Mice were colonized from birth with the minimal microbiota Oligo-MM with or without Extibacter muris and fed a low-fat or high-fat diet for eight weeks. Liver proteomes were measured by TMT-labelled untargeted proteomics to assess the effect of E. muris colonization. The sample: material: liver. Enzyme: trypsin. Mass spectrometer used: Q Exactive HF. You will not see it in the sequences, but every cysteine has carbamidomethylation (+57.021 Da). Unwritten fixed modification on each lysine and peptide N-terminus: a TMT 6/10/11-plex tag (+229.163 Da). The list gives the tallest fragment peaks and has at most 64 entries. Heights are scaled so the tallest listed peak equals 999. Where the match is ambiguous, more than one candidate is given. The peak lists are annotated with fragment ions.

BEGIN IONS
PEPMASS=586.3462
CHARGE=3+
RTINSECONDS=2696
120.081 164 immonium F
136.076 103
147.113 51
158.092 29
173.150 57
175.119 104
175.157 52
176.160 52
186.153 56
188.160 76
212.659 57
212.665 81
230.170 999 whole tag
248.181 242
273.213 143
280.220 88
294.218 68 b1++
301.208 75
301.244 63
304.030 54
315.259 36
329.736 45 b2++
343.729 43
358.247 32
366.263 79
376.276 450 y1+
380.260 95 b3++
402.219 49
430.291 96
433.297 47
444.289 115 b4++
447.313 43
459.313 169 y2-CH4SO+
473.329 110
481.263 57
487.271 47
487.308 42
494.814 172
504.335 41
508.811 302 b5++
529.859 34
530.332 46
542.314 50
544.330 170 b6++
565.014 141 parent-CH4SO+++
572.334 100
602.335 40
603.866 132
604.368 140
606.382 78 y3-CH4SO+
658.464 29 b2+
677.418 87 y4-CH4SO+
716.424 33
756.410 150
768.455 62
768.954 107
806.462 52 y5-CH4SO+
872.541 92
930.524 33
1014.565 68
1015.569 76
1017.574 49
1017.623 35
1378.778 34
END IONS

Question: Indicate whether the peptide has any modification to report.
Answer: Yes. What should be reported: oxidation on M8.

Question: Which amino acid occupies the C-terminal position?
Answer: K (lysine).

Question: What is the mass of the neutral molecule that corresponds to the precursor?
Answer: M = (m/z − 1.00728) × 3 = 1756.017 Da.

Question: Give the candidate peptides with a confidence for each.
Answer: KATQEAFM[+15.9949]K [0.99]